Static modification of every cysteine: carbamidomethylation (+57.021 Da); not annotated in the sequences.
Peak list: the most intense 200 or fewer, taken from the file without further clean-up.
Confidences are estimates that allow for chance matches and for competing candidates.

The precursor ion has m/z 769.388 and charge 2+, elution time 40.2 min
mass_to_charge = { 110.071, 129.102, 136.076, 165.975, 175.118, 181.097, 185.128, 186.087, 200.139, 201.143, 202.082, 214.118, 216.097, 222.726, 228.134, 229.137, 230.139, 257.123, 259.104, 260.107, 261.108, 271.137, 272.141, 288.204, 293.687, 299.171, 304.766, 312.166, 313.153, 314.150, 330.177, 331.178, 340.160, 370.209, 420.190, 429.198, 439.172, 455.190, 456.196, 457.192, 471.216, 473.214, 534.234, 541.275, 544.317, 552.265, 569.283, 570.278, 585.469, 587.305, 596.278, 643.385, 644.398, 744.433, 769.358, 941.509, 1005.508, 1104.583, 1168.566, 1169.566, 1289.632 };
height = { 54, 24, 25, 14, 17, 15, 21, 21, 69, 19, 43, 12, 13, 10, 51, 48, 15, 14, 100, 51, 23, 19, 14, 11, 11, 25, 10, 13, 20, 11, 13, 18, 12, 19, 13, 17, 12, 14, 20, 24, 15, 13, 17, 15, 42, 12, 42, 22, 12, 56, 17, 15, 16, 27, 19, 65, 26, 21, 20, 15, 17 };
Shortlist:
- IANAYNM(+15.99)TVQQIR [0.90]
Mods: oxidation on M7; Elemental formula: C65H108N20O21S; Calculated mass: 1536.7719 Da; Share of listed intensity explained: 22%; Backbone bonds with an ion: 9 of 12; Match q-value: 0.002; Precursor neutral mass: 1536.761 Da; Residues the ladder does not order: I1-A2, N6-M7
Identified fragments: 175.118: y1, 288.204: y2, 544.317: y4, 643.385: y5, 744.433: y6, 1005.508: y8, 1168.566: y9, 185.128: b2, 299.171: b3, 370.209: b4, 941.509: y8-CH4SO, 136.076: Imm-Y, 1169.566: y9 isotope

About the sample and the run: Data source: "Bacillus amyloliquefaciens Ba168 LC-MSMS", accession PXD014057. The sample was prepared from Bacillus amyloliquefaciens. Shotgun proteomic profiling of the secreted proteins of the biocontrol strain Bacillus amyloliquefaciens Ba168 to identify antimicrobial proteins active against apple blue mold (Penicillium expansum). A single culture supernatant protein sample was analysed; no comparative groups. Experimental condition: strain: Ba168 (CGMCC 6462); material: culture supernatant proteins; medium: inorganic nitrogen medium (glucose, ammonium sulfate); time: 72 h; extract: ammonium sulfate precipitate, tryptic digest. Proteins were cut into peptides with trypsin. Recorded on Q Exactive.